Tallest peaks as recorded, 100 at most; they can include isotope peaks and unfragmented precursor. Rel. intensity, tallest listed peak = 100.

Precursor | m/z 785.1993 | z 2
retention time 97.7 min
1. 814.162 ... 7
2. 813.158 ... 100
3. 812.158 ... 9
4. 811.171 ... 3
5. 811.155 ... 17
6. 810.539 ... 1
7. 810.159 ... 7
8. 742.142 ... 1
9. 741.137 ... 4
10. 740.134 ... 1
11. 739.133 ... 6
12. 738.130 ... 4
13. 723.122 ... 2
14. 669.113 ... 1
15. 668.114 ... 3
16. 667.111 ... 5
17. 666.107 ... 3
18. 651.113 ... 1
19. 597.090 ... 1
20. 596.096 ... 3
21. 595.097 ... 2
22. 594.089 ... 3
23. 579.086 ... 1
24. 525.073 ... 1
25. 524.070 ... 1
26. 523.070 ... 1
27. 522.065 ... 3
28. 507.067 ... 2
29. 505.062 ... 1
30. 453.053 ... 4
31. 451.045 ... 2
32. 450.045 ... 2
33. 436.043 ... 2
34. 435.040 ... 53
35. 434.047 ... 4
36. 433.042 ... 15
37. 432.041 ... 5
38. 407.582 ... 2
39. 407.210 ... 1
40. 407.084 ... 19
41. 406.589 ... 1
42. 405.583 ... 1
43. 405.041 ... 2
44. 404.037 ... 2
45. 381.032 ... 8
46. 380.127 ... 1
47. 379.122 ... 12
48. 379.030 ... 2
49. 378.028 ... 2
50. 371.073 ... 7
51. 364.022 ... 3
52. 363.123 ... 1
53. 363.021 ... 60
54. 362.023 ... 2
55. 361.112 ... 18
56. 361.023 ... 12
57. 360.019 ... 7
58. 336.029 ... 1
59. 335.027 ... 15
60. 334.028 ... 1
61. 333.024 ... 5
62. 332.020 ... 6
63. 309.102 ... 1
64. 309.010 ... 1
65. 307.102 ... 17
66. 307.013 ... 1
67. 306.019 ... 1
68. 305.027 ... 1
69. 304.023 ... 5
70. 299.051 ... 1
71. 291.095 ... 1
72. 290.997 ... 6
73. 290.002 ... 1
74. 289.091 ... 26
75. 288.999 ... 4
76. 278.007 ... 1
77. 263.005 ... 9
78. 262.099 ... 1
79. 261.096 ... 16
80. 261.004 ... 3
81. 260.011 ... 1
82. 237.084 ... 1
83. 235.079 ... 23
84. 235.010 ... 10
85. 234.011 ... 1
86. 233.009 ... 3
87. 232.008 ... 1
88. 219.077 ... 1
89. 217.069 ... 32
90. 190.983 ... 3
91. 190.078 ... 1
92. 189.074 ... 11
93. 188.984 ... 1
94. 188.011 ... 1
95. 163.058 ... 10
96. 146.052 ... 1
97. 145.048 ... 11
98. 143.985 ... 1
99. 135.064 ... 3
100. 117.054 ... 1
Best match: unknown
Neutral mass: 1568.384 Da

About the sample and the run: Sample details: organism: Hordeum vulgare; strain: Golden Promise; material: embryo; extract: phosphopeptide enrichment (HAMMOC, titania). The digesting enzyme was trypsin. Spectra from TripleTOF 5600.